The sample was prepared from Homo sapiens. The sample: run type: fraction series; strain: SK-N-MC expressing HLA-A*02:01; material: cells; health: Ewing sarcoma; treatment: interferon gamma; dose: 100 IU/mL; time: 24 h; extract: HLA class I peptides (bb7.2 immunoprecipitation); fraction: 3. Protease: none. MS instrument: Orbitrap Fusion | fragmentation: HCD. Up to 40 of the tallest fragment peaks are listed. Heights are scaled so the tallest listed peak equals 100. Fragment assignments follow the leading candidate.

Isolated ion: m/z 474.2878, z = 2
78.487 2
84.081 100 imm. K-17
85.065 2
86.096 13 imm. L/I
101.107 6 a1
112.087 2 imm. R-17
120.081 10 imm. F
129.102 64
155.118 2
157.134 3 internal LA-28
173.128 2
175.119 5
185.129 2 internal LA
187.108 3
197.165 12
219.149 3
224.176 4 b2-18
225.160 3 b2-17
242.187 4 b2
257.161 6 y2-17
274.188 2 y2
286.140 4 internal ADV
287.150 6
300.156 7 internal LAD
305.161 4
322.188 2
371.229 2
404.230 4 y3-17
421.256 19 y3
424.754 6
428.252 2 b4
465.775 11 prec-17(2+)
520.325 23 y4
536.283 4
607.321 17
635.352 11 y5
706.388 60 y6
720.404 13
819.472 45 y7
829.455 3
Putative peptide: KLADVFRV - 99%
Mods: none | Formula: C44H74N12O11 | Calculated mass: 946.5600 Da | Precursor error: +1.1 ppm | Intensity explained: 69% | Backbone bonds with an ion: 6 of 7 | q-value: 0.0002 | Measured neutral mass: 946.561 Da | Residues the ladder does not order: R7-V8